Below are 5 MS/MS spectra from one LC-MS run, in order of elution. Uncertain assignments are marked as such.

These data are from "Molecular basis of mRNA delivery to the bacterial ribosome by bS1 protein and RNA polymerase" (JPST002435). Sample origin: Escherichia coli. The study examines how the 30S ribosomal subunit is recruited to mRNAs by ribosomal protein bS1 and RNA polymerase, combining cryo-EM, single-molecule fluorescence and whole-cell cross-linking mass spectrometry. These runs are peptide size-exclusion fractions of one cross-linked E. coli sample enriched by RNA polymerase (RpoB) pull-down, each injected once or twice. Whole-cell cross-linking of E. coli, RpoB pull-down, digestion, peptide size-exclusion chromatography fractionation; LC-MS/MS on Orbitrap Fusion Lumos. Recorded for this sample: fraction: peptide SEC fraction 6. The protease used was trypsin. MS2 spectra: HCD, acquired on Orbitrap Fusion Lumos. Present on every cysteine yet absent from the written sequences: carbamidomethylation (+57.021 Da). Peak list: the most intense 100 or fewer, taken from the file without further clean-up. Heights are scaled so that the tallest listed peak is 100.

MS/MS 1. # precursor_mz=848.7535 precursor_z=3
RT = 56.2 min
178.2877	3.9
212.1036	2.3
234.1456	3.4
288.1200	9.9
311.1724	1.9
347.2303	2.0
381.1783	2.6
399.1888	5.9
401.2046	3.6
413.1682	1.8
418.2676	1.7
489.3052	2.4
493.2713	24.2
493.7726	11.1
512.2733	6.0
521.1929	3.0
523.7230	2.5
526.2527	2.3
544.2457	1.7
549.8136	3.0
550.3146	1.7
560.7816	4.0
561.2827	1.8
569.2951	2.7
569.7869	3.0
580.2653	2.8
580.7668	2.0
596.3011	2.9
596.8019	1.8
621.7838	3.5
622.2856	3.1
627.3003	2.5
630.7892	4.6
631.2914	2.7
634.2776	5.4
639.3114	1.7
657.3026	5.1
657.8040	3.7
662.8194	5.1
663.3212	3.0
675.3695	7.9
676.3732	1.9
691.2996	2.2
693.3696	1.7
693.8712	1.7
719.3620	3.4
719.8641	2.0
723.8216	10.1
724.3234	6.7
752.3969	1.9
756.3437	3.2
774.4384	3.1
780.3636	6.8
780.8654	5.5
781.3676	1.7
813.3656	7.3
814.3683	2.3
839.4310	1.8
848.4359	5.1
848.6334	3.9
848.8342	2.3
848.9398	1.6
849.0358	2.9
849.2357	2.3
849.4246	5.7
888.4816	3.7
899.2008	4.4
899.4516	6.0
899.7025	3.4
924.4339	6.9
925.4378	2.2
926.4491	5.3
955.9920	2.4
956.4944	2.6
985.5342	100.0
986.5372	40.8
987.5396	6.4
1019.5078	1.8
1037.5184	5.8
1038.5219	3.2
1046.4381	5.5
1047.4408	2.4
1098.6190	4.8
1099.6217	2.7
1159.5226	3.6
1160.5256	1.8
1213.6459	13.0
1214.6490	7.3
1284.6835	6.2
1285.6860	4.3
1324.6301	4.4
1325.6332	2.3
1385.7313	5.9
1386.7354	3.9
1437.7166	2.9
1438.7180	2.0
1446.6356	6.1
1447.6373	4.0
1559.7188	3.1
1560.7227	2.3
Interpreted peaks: 627.3003 is y11++, 1324.6301 is y12 +A, 662.8194 is y12++, 663.3212 is y12++ isotope, 1325.6332 is y12 isotope
Interpretation: SVSSKSGSSDLLAAFGINLDM(+15.99)NADK as its M+1 isotope
Posterior probability: 0.55

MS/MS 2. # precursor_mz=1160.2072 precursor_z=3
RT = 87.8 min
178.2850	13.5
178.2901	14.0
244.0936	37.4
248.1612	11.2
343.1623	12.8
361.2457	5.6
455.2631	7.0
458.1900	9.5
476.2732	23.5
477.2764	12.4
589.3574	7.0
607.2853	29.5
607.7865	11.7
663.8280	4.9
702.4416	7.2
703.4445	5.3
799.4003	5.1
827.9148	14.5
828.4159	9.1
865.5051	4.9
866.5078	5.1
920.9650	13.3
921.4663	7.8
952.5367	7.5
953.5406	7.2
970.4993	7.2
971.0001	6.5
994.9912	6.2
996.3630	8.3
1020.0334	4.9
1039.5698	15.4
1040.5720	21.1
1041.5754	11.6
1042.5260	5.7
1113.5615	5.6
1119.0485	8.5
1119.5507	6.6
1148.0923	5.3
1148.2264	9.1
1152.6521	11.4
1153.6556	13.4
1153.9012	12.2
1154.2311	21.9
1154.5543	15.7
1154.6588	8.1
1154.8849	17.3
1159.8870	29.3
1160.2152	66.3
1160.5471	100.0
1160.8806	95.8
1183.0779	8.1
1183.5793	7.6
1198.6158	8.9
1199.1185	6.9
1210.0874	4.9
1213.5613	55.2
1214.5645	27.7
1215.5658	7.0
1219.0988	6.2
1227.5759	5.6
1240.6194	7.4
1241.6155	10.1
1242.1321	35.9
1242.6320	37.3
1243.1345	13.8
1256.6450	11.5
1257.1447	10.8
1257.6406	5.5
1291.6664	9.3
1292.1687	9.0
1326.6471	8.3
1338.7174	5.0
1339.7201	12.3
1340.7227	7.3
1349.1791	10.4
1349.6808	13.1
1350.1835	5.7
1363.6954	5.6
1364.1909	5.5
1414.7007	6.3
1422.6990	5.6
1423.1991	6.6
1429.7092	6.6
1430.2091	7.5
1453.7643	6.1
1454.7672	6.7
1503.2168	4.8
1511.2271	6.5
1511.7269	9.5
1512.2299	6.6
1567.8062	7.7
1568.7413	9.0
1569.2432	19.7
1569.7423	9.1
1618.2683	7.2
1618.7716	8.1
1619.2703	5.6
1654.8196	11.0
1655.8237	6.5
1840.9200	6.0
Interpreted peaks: 1213.5613 is y10, 607.2853 is y10++, 1326.6471 is y11 +I, 663.8280 is y11++, 799.4003 is y14++ +ASL, 1654.8196 is y15 +G, 827.9148 is y15++, 1840.9200 is y17 +SV, 920.9650 is y17++, 970.4993 is y18++ +V, 1020.0334 is y19++ +V, 1148.0923 is y21++ +QQ, 1198.6158 is y22++ +T, 1242.1321 is y23++ +S, 1511.2271 is y27++, 1618.2683 is y29++ +VD, 244.0936 is b2 +DQ, 343.1623 is b3 +V, 458.1900 is b4 +D, 996.3630 is b8, 1422.6990 is y12-NH3, 1160.2152 is precursor+++, 455.2631 is internal QQVV, 607.7865 is y10++ isotope, 828.4159 is y15++ isotope, 921.4663 is y17++ isotope, 971.0001 is y18++ isotope, 1160.5471 is precursor+++ isotope, 1160.8806 is precursor+++ 2nd isotope, 1199.1185 is y22++ isotope, 1214.5645 is y10 isotope, 1215.5658 is y10 2nd isotope, 1242.6320 is y23++ isotope, 1243.1345 is y23++ 2nd isotope, 1511.7269 is y27++ isotope, 1512.2299 is y27++ 2nd isotope, 1618.7716 is y29++ isotope, 1619.2703 is y29++ 2nd isotope, 1655.8237 is y15 isotope
Interpretation: DQVDYMDESTQQVVSVGASLIPFLEHDDANR
Posterior probability: 0.75

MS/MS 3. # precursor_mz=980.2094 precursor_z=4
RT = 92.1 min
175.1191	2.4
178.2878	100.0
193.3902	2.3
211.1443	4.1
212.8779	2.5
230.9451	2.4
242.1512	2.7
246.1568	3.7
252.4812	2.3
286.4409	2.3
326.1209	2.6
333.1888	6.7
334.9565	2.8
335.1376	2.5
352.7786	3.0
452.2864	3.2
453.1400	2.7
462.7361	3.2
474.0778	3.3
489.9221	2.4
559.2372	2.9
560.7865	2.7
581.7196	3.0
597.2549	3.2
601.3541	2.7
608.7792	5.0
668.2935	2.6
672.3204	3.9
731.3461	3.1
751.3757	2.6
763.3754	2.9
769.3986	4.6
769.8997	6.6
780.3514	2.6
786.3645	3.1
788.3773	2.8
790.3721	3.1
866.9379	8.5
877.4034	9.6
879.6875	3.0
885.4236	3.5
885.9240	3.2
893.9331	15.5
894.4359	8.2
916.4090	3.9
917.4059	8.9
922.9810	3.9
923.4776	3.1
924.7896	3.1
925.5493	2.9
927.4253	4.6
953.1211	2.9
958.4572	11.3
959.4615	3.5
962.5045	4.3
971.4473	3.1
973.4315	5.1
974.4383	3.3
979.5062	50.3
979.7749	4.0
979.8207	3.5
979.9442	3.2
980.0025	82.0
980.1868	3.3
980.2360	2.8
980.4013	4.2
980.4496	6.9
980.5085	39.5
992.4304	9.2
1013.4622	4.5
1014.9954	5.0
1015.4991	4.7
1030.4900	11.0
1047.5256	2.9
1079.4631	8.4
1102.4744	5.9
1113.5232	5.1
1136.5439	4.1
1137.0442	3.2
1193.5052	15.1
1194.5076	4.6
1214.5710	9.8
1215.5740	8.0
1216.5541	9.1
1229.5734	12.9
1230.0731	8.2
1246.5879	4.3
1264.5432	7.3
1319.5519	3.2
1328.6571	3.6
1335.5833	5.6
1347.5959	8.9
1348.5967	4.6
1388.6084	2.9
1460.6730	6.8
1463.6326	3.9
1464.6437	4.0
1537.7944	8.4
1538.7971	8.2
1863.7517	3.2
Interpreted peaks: 175.1191 is y1 +R, 246.1568 is y2 +A, 333.1888 is y3 +S, 790.3721 is y7, 877.4034 is y8 +S, 992.4304 is y9 +D, 1079.4631 is y10 +S, 1193.5052 is y11 +N, 597.2549 is y11++, 1264.5432 is y12 +A, 1335.5833 is y13 +A, 668.2935 is y13++, 1463.6326 is y14 +Q, 893.9331 is y17++ +PLL, 958.4572 is y18++ +E, 1014.9954 is y19++ +I, 1136.5439 is y21++ +QD, 1229.5734 is y23++ +GE, 559.2372 is b5, 672.3204 is b6 +L, 786.3645 is b7 +N, 917.4059 is b8 +M, 1030.4900 is b9 +L, 1216.5541 is b11 +GE, 1347.5959 is b12 +M, 1460.6730 is b13 +I, 780.3514 is y15-NH3++, 885.4236 is y17-NH3++, 1013.4622 is b9-NH3, 452.2864 is internal PLLQ, 885.9240 is y17-NH3++ isotope, 894.4359 is y17++ isotope, 1015.4991 is y19++ isotope, 1137.0442 is y21++ isotope, 1194.5076 is y11 isotope, 1230.0731 is y23++ isotope, 1348.5967 is b12 isotope, 1464.6437 is y14 isotope
Interpretation: LSNDELNMLGEMIGEQDIEPLLQAANSDSE(+14.02)DAQSAR
Posterior probability: 0.60
Next best: LSNDELNMLGEMIGEQDIEPLLQAANSDSED(+14.02)AQSAR - 0.25

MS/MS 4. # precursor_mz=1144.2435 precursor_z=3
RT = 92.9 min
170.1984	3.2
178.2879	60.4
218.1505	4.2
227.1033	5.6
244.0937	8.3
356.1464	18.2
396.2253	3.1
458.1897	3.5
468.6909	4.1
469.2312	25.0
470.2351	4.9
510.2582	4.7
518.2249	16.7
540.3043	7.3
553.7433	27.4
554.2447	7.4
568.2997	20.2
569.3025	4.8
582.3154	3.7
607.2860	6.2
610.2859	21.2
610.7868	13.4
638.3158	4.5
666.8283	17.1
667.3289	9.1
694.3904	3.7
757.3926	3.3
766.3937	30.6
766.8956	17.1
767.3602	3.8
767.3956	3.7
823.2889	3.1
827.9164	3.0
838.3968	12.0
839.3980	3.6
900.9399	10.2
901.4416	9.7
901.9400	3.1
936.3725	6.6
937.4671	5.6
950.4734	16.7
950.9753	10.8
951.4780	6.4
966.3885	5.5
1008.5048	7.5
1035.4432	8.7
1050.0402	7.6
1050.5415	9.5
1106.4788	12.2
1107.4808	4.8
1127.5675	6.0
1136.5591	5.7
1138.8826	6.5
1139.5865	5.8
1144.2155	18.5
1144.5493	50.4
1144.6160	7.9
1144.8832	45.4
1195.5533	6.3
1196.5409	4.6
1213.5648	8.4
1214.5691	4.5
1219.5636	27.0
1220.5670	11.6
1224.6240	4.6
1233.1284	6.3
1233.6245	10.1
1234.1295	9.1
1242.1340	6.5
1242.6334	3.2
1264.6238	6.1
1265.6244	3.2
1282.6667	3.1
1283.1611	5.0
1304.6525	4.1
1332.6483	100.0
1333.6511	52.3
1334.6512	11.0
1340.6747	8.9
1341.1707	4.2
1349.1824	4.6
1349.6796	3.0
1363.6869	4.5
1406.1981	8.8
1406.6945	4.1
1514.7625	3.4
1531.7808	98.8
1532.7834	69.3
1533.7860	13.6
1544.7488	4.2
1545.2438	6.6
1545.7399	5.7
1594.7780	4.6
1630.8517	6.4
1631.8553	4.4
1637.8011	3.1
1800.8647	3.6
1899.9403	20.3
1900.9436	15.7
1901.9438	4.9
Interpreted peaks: 218.1505 is y2 +AK, 510.2582 is y4 +YE, 638.3158 is y5 +Q, 767.3602 is y6 +E, 838.3968 is y7 +A, 937.4671 is y8 +V, 469.2312 is y8++, 1008.5048 is y9 +A, 1136.5591 is y10 +Q, 1264.6238 is y11 +Q, 1363.6869 is y12 +V, 1531.7808 is y14 +PA, 766.3937 is y14++, 1630.8517 is y15 +V, 1050.0402 is y19++, 823.2889 is b9, 936.3725 is b10 +I, 1035.4432 is b11 +V, 1106.4788 is b12 +A, 1219.5636 is b13 +L, 1332.6483 is b14 +I, 1800.8647 is b18, 1899.9403 is b19 +V, 1514.7625 is y14-NH3, 757.3926 is y14-H2O++, 1304.6525 is a14, 227.1033 is internal PE, 356.1464 is internal PEE, 396.2253 is internal PAVQ, 568.2997 is internal PEELV, 569.3025 is internal PEELV isotope, 766.8956 is y14++ isotope, 767.3956 is y14++ 2nd isotope, 839.3980 is y7 isotope, 1050.5415 is y19++ isotope, 1107.4808 is b12 isotope, 1220.5670 is b13 isotope, 1265.6244 is y11 isotope, 1333.6511 is b14 isotope, 1334.6512 is b14 2nd isotope, 1532.7834 is y14 isotope, 1533.7860 is y14 2nd isotope, 1631.8553 is y15 isotope, 1900.9436 is b19 isotope, 1901.9438 is b19 2nd isotope
Interpretation: M(+15.99)T(-18.01)GGGFGGCIVALIPEELVPAVQQAVAEQYEAK
Posterior probability: 0.80

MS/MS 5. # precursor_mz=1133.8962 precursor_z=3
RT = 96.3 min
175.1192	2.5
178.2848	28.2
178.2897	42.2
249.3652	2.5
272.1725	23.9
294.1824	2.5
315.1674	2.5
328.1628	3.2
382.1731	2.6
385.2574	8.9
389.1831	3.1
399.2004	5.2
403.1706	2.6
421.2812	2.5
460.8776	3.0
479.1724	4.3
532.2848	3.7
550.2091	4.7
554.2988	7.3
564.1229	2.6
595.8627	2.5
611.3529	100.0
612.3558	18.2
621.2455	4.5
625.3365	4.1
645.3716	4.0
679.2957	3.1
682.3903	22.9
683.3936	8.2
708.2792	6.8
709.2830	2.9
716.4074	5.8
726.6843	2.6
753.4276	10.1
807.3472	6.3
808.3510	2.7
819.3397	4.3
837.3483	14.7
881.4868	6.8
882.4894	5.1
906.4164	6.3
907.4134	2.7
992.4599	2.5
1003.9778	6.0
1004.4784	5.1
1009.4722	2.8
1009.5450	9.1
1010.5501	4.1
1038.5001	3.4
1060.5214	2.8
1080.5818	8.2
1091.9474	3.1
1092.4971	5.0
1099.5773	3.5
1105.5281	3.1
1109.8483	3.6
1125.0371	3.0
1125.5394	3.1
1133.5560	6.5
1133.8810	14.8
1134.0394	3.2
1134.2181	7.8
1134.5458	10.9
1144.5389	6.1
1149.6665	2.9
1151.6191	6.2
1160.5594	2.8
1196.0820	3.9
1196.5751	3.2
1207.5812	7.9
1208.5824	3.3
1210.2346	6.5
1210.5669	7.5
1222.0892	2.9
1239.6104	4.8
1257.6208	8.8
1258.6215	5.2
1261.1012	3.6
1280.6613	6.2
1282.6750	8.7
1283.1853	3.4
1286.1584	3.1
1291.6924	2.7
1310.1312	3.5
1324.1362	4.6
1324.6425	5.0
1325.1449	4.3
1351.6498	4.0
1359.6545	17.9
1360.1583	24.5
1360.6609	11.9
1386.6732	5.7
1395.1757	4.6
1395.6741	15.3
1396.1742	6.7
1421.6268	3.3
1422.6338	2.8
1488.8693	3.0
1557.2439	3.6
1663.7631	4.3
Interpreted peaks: 175.1192 is y1 +R, 272.1725 is y2 +P, 385.2574 is y3 +L, 611.3529 is y5 +PE, 682.3903 is y6 +A, 753.4276 is y7 +A, 881.4868 is y8 +Q, 1009.5450 is y9 +Q, 1080.5818 is y10 +A, 1151.6191 is y11 +A, 1280.6613 is y12 +E, 837.3483 is b7, 1144.5389 is b10 +PPL, 1257.6208 is b11 +L, 532.2848 is y10-NH3++, 819.3397 is b7-H2O, 1239.6104 is b11-H2O, 328.1628 is internal AQQ, 399.2004 is internal AAQQ, 421.2812 is internal PPLL, 612.3558 is y5 isotope, 683.3936 is y6 isotope, 882.4894 is y8 isotope, 1010.5501 is y9 isotope, 1258.6215 is b11 isotope
Interpretation: ELW(+31.99)AGM(+15.99)TPPLLSSFEIDALEAAQQAAPELPR
Posterior probability: 0.40